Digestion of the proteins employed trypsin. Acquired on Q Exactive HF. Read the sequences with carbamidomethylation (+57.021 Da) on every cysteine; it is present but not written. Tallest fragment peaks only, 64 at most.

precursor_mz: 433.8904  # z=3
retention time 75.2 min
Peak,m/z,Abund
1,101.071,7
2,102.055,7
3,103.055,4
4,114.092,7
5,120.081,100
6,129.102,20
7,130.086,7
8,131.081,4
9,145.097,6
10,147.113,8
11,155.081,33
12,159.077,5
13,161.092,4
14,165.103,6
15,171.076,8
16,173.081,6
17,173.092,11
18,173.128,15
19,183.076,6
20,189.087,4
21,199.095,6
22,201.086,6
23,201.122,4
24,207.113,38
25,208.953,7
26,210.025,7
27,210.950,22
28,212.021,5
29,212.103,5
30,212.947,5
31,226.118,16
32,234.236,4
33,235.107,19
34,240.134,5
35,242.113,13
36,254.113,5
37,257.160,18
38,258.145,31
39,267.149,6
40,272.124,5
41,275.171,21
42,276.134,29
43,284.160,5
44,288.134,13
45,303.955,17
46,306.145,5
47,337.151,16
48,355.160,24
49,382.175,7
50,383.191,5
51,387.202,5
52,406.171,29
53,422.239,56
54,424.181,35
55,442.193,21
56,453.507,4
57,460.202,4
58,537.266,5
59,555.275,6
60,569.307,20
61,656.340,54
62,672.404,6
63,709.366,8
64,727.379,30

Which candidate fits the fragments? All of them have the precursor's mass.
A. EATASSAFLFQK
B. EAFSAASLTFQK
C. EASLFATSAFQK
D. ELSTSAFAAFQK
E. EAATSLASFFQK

Candidate E, EAATSLASFFQK.

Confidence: 0.99
What each peak is: 101.071 imm. Q; 102.055 a1; 120.081 imm. F; 129.102 y1-H2O; 130.086 y1-NH3; 131.081 int(AS-CO); 147.113 y1; 159.077 int(AS); 161.092 int(TS-CO); 171.076 int(TS-H2O); 173.092 a2; 173.128 int(SL-CO); 183.076 b2-H2O; 189.087 int(TS); 201.086 b2; 201.122 int(SL); 207.113 int(SF-CO); 235.107 int(SF); 254.113 b3-H2O; 257.160 y2-H2O; 258.145 y2-NH3; 272.124 b3; 275.171 y2; 276.134 int(FQ); 288.134 int(ASF-H2O); 306.145 int(ASF); 355.160 b4-H2O; 382.175 int(SFF); 422.239 y3; 442.193 b5-H2O; 460.202 b5; 555.275 b6-H2O; 569.307 y4; 656.340 y5; 709.366 y6-H2O; 727.379 y6